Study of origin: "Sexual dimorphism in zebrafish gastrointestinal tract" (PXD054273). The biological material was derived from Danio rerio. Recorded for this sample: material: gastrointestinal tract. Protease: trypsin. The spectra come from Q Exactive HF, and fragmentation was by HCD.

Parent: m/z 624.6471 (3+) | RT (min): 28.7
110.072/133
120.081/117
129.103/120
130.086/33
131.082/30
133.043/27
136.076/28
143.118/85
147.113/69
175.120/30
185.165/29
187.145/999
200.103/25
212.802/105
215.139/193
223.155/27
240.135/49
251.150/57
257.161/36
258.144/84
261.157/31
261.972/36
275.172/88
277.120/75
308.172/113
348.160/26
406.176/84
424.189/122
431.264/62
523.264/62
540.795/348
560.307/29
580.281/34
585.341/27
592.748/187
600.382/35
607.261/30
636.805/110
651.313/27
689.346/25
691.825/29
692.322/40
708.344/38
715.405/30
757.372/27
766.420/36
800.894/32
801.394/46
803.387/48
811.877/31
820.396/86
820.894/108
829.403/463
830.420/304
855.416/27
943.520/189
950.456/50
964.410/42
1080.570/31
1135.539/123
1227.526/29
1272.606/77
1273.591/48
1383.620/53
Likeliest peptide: TLGSLQHGQFNEEGVQK
Probability correct: 99%
Mass error: +1.1 ppm
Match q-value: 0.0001
Protein match: Alpha-1,3-mannosyl-glycoprotein 4-beta-N-acetylglucosaminyltransferase C (mgat4c, Q5U3T0)
Protein positions: 401-417
Neutral mass: 1870.919 Da
Stretches of unproven order: T1-L2, L5-Q6, G8-Q9, G14-V15
What each peak is: immonium H (110.072), immonium F (120.081), y1-H2O (129.103), y1-NH3 (130.086), y1 (147.113), a2 (187.145), b2 (215.139), y2-H2O (257.161), y2-NH3 (258.144), y2 (275.172), y4 (431.264), y5 (560.307), y11²⁺ (636.805), y6 (689.346), y12-H2O²⁺ (691.825), y12-NH3²⁺ (692.322), y13²⁺ (757.372), y14²⁺ (800.894), y14²⁺ isotope (801.394), y7 (803.387), y15-H2O²⁺ (820.396), y15-NH3²⁺ (820.894), y15²⁺ (829.403), y8 (950.456), y10 (1135.539), y11 (1272.606), y12-NH3 (1383.620)